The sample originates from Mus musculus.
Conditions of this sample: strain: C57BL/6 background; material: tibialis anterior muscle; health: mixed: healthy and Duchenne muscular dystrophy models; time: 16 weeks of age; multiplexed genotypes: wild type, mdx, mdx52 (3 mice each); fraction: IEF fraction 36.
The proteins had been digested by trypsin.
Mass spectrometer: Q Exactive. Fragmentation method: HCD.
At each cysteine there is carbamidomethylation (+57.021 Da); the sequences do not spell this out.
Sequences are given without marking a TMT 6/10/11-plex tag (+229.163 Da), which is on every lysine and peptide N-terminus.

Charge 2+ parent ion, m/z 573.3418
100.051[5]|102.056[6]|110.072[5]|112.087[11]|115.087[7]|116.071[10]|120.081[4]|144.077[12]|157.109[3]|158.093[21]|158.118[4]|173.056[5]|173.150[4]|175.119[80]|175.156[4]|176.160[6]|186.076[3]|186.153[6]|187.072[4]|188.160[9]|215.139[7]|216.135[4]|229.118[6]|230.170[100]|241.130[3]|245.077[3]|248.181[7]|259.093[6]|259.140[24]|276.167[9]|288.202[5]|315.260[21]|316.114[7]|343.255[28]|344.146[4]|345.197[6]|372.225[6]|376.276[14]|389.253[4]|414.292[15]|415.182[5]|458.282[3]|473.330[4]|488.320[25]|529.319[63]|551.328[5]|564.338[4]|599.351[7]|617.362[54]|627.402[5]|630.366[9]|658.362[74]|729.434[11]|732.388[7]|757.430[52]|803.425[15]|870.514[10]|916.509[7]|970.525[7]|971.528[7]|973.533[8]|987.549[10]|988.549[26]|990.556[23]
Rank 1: LADEVITR, 0.99
Mods: only the fixed ones
Calculated monoisotopic mass: 1144.6655 Da
Mass error: +3.1 ppm
Intensity explained: 75%
Bond coverage: 7 of 7
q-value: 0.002
Protein match: DDB1- and CUL4-associated factor 6 (Dcaf6, Q9DC22)
Protein positions: 817-824
Precursor neutral mass: 1144.669 Da
Order taken from the database: none
Assigned peaks: intact tag (230.170), y1 (175.119), b4 (658.362), b3 (529.319), y5 (617.362), b5 (757.430), b1 (343.255), y4 (488.320), y2-NH3 (259.140), y1-NH3 (158.093), a1 (315.260), y7 (803.425), b2 (414.292), Imm-R-NH3 (112.087), a5 (729.434), b6 (870.514), y2 (276.167), a4 (630.366), y5-H2O (599.351), int. IT (215.139), int. ADE (316.114), y6 (732.388), y3-NH3 (372.225), Imm-E (102.056), int. EV (229.118), int. ADEV (415.182), p-H2O^2 (564.338), int. DEV (344.146), y3 (389.253), int. AD (187.072), y1-H2O (157.109), int. DE (245.077)